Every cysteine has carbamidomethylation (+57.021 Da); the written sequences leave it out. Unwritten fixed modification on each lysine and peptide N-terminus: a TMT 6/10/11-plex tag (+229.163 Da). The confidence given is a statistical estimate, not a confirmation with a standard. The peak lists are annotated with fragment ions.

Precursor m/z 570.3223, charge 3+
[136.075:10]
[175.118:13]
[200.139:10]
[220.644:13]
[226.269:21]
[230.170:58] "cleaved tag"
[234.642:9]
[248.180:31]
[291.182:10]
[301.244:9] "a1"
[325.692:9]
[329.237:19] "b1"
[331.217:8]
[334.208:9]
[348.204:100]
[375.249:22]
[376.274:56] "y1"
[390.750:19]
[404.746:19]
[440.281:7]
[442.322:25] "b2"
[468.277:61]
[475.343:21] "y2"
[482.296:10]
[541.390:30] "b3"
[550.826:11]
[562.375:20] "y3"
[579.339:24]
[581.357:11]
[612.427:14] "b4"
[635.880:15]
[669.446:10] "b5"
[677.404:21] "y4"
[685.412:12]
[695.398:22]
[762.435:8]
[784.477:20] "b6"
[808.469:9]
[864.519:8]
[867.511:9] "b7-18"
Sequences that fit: {"VLVAGDTM[+15.9949]DSVK": 0.99}
Formula: C68[13C]8H131N15[15N]2O24S | Share of listed intensity explained: 38% | Cleavages seen: 10 of 11 | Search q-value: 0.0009 | Protein: AP-2 complex subunit alpha-2 (AP2A2, O94973) | Position in protein: 154-165 | Organism: Homo sapiens | Order taken from the database: T7-M8

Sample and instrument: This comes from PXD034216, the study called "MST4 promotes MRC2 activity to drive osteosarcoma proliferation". Derived from Homo sapiens. Digested with trypsin. Acquisition details: instrument Orbitrap Fusion, fragmentation HCD.